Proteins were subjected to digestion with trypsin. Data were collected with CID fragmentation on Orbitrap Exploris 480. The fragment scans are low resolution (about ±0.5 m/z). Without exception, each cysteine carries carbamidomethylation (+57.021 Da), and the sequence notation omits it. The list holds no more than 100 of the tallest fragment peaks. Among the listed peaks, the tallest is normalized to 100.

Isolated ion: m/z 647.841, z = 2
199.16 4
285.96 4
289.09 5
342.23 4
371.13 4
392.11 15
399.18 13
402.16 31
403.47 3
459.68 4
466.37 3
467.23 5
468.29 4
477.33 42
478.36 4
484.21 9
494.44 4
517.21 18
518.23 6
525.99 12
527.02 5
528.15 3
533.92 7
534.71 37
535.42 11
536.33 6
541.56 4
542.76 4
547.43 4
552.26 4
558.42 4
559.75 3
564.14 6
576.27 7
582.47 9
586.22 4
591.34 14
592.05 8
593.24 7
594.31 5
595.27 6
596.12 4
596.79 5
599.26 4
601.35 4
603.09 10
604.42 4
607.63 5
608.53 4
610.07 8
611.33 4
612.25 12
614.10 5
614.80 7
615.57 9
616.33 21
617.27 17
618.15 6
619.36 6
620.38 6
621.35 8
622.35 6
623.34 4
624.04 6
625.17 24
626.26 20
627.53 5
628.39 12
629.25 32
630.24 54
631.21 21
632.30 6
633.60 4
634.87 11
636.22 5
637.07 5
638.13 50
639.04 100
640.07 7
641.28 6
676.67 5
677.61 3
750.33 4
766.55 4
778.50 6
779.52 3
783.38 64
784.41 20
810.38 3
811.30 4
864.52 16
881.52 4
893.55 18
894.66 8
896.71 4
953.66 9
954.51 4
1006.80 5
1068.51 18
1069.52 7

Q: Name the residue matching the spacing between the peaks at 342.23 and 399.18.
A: The residue matching the gap of 56.95 is glycine (G), residue mass 57.02.

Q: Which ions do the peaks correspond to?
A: [(199.16, "a2"), (289.09, "y2"), (342.23, "b3"), (371.13, "a4"), (392.11, "y6(2+)"), (399.18, "b4"), (402.16, "y3"), (477.33, "y8(2+)"), (517.21, "y4"), (518.23, "y4 M+1"), (534.71, "y9(2+)"), (582.47, "y10-H2O(2+)"), (591.34, "y10(2+)"), (621.35, "a6"), (629.25, "y5-NH3"), (639.04, "p-H2O(2+)"), (778.50, "b7"), (779.52, "b7 M+1"), (783.38, "y6"), (784.41, "y6 M+1"), (893.55, "b8"), (894.66, "b8 M+1"), (1068.51, "y9"), (1069.52, "y9 M+1")]

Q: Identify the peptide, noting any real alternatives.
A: LLDGLHEDLNR
Reliability: 99%

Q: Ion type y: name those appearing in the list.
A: y2, y3, y4, y6, y8, y9 and y10.

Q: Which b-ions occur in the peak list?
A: b3, b4, b7 and b8.